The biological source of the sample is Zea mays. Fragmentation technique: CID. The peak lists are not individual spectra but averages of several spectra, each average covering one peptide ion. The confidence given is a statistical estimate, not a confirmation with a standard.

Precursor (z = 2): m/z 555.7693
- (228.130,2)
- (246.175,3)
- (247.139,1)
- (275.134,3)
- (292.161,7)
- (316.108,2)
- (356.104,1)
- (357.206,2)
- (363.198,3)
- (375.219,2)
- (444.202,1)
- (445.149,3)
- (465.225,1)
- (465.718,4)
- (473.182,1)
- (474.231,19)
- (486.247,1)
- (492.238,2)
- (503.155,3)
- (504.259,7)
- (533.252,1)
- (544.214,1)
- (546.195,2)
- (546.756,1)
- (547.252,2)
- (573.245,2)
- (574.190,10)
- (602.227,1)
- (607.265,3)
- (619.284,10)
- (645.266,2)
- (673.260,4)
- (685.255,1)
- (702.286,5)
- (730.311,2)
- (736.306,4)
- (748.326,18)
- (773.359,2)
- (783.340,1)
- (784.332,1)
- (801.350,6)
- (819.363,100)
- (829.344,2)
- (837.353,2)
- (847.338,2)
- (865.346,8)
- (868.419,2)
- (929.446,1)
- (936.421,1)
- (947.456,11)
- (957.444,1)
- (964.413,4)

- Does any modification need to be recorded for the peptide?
  No modification to report.

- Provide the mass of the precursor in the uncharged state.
  Multiplying (m/z − 1.00728) by 2 gives a neutral mass of 1109.524 Da.

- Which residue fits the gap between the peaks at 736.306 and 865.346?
  Gap 129.040: glutamate (E), residue mass 129.043.

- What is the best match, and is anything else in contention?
  YKAEDEEVK - high

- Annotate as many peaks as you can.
  246.175 (y2); 275.134 (b2-NH3); 292.161 (b2); 316.108 (int AED); 357.206 (y3-H2O); 363.198 (b3); 375.219 (y3); 444.202 (int KAED); 445.149 (int AEDE); 465.225 (y8-H2O++); 465.718 (y8-NH3++); 473.182 (int DEEV); 474.231 (y8++); 486.247 (y4-H2O); 492.238 (b4); 503.155 (int EDEE); 504.259 (y4); 546.756 (p-H2O++); 547.252 (p-NH3++); 607.265 (b5); 619.284 (y5); 730.311 (y6-H2O); 736.306 (b6); 748.326 (y6); 801.350 (y7-H2O); 819.363 (y7); 837.353 (a7); 847.338 (b7-H2O); 865.346 (b7); 929.446 (y8-H2O); 936.421 (a8); 947.456 (y8); 964.413 (b8)

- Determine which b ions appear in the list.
  b2, b3, b4, b5, b6, b7 and b8.

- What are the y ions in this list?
  y2, y3, y4, y5, y6, y7 and y8.

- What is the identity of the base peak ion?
  m/z 819.363, ion y7, the last 7 residues (AEDEEVK), charge 1+.